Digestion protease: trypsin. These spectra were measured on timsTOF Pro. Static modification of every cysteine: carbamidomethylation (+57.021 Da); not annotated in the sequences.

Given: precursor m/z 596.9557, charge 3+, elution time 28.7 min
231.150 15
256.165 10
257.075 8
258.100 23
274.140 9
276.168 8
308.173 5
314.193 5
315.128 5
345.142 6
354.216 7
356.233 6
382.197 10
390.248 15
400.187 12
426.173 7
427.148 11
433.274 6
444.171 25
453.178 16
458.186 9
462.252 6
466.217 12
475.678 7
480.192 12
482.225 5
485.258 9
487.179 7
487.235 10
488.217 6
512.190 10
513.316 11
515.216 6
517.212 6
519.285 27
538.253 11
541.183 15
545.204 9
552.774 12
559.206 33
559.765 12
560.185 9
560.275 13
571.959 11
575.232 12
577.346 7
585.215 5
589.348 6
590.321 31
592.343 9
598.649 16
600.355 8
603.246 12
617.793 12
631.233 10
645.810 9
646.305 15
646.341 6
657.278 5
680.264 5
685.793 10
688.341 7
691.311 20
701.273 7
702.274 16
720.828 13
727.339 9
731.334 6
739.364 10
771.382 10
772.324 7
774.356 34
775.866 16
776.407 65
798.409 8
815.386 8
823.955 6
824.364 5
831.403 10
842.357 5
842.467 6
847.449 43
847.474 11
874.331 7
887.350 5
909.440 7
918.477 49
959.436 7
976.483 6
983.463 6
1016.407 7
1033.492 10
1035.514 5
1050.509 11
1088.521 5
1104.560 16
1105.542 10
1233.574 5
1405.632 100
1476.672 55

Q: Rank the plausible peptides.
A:
1) GALAADGEADAAWAESKR: 99%

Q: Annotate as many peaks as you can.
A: int(ALA) = 256.165; int(AADG) = 315.128; y3 = 390.248; y4 = 519.285; b7-H2O = 538.253; y10++ = 552.774; y5 = 590.321; y12++ = 645.810; y15++ = 774.356; y6 = 776.407; y7 = 847.449; y8 = 918.477; y9 = 1033.492; y10 = 1104.560; y11 = 1233.574; y13 = 1405.632; y14 = 1476.672

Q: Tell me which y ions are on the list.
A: y3, y4, y5, y6, y7, y8, y9, y10, y11, y12, y13, y14 and y15.

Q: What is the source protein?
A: 3-methylmercaptopropionyl-CoA dehydrogenase (CCNA_03504, A0A0H3CCF5), residues 548 to 565.